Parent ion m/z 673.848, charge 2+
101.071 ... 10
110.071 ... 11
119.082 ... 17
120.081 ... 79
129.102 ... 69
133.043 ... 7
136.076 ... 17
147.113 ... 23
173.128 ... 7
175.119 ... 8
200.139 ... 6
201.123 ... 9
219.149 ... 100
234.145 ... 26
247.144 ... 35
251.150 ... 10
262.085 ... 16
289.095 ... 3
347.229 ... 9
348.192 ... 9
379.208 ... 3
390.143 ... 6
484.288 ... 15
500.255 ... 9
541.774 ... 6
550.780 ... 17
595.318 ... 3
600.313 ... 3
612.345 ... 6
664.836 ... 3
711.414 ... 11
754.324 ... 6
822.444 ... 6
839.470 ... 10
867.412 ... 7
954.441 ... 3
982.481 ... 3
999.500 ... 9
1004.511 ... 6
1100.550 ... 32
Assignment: FVTC(cam)QVQHLSK
Est. probability: 99%
Formula: C59H95N17O17S | Monoisotopic mass: 1345.6813 Da | Share of listed intensity explained: 89% | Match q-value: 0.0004 | Source protein: Ig-like domain-containing protein (A0A452E2P1) | Precursor neutral mass: 1345.681 Da
Labelled peaks:
101.071 ... 10 = immonium Q
110.071 ... 11 = immonium H
119.082 ... 17 = none
120.081 ... 79 = immonium F
129.102 ... 69 = y1-H2O
133.043 ... 7 = immonium C(cam)
136.076 ... 17 = none
147.113 ... 23 = y1
173.128 ... 7 = int VT-CO
175.119 ... 8 = none
200.139 ... 6 = none
201.123 ... 9 = int VT
219.149 ... 100 = a2
234.145 ... 26 = y2
247.144 ... 35 = b2
251.150 ... 10 = int HL
262.085 ... 16 = int TC(cam)
289.095 ... 3 = int C(cam)Q
347.229 ... 9 = y3
348.192 ... 9 = b3
379.208 ... 3 = int QHL
390.143 ... 6 = int TC(cam)Q
484.288 ... 15 = y4
500.255 ... 9 = y8²⁺
541.774 ... 6 = y9-H2O²⁺
550.780 ... 17 = y9²⁺
595.318 ... 3 = y5-NH3
600.313 ... 3 = y10²⁺
612.345 ... 6 = y5
664.836 ... 3 = precursor-H2O²⁺
711.414 ... 11 = y6
754.324 ... 6 = none
822.444 ... 6 = y7-NH3
839.470 ... 10 = y7
867.412 ... 7 = none
954.441 ... 3 = none
982.481 ... 3 = y8-NH3
999.500 ... 9 = y8
1004.511 ... 6 = none
1100.550 ... 32 = y9

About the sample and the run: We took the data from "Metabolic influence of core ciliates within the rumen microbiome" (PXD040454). Organism(s): Capra hircus. Sample details: material: rumen fluid. The peptides result from digestion with trypsin. Instrument for these spectra: Q Exactive HF.